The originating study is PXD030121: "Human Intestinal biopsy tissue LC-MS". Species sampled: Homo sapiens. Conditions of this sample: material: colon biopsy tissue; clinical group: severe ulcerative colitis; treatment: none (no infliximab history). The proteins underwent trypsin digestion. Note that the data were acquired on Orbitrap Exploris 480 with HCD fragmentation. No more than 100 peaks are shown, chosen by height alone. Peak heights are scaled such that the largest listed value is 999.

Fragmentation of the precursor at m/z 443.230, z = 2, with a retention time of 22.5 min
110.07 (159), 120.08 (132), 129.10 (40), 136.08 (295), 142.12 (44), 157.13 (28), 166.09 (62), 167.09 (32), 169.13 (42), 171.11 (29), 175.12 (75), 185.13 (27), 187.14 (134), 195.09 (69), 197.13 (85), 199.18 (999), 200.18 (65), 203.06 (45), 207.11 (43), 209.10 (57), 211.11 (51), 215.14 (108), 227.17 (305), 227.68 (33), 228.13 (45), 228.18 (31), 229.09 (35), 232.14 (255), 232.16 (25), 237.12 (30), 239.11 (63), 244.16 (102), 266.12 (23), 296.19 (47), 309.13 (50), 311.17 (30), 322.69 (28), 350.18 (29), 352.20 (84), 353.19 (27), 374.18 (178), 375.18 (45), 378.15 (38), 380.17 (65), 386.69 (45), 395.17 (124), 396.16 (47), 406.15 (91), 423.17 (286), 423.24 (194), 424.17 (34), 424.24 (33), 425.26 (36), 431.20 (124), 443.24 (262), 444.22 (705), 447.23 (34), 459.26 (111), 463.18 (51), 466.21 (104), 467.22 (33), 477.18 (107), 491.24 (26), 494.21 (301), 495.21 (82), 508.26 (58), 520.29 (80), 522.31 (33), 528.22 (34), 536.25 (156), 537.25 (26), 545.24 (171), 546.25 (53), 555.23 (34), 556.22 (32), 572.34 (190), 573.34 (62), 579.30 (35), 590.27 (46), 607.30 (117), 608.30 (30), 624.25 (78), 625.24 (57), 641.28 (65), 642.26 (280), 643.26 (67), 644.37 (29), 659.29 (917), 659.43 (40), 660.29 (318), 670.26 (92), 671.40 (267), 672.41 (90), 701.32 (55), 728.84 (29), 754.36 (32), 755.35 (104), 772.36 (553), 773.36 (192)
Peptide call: ILNNGHAF (confident)
Modified residues: none; Molecular formula: C40H60N12O11; Monoisotopic mass: 884.4505 Da; Share of listed intensity explained: 40%; Bond coverage: 7 of 7; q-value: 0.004; Protein match: Carbonic anhydrase 2 (CA2, P00918); Residues: 59-66; Taxon: Homo sapiens; Neutral mass: 884.445 Da; Specificity: one end was not made by the enzyme; Order not shown by the fragments: none
Assignments:
110.07,imm. H
120.08,imm. F
166.09,y1
199.18,a2
200.18,a2 13C
227.17,b2
228.18,b2 13C
237.12,y2
266.12,int GHA
309.13,int NGH
374.18,y3
375.18,y3 13C
380.17,int NGHA
386.69,y7++
423.17,int NNGH
424.17,int NNGH 13C
431.20,y4
528.22,y5-NH3
545.24,y5
546.25,y5 13C
642.26,y6-NH3
643.26,y6-NH3 13C
659.29,y6
660.29,y6 13C
755.35,y7-NH3